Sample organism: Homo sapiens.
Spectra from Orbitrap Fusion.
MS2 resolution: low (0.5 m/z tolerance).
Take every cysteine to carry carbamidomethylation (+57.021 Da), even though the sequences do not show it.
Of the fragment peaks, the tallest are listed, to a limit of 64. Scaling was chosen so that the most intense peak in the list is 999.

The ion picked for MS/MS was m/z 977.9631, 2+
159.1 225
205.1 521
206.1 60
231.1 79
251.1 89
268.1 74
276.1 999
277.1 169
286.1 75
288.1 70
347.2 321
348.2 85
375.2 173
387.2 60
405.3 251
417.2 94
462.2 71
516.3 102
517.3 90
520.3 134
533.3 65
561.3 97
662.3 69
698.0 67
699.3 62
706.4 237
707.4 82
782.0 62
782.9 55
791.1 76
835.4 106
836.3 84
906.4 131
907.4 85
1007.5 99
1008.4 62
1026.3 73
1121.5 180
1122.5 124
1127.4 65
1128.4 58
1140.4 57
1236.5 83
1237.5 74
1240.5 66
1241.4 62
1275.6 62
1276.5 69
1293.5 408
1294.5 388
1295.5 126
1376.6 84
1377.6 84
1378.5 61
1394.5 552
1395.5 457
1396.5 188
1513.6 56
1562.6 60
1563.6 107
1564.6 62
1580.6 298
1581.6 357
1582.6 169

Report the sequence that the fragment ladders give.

The neutral mass calculated from the precursor m/z 977.9631 and charge 2+ is 1953.912 Da.

y series read C-terminus first; origin at water plus a proton (19.018):
y 268.1: +249.1 = a stretch of undetermined residues
y 405.3: +137.2 = H
y 520.3: +115.0 = D
y 706.4: +186.1 = W
y 835.4: +129.0 = E
y 906.4: +71.0 = A
y 1007.5: +101.1 = T
y 1121.5: +114.0 = N
y 1236.5: +115.0 = D
y 1293.5: +57.0 = G
y 1394.5: +101.0 = T
y 1580.6: +186.1 = W
Intact peptide (MH+) less the final y ion: 374.3 = a stretch of undetermined residues

For the b series, read from the N-terminus and start from a proton (1.007):
b2 205.1: +204.1 = a gap that fits F + G, or G + M(+15.99) (order open)
b3 276.1: +71.0 = A
b4 375.2: +99.1 = V
b5 561.3: +186.1 = W
b6 662.3: +101.0 = T

Partial sequence: <204.1>AVWTGDNTAEWDH<249.1>.

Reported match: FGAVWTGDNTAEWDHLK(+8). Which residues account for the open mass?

The gap of 204.1 is FG, calculated 204.090.
The gap of 249.1 is LK(+8), calculated 249.193.
Peptide mass: 1953.910 Da (calculated).

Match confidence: 99%
Peaks accounted for: imm(W) (159.1); b2 (205.1); y2-NH3 (251.1); y2 (268.1); b3 (276.1); a4 (347.2); b4 (375.2); y3-H2O (387.2); y3 (405.3); y4 (520.3); a5 (533.3); b5 (561.3); b6 (662.3); y12++ (698.0); y5 (706.4); y5 iso1 (707.4); y6 (835.4); y7 (906.4); y7 iso1 (907.4); y8 (1007.5); y8 iso1 (1008.4); y9 (1121.5); y9 iso1 (1122.5); y10 (1236.5); y10 iso1 (1237.5); y11-H2O (1275.6); y11-NH3 (1276.5); y11 (1293.5); y11 iso1 (1294.5); y12-H2O (1376.6); y12-NH3 (1377.6); y12-NH3 iso1 (1378.5); y12 (1394.5); y12 iso1 (1395.5); y13-H2O (1562.6); y13-NH3 (1563.6); y13-NH3 iso1 (1564.6); y13 (1580.6); y13 iso1 (1581.6)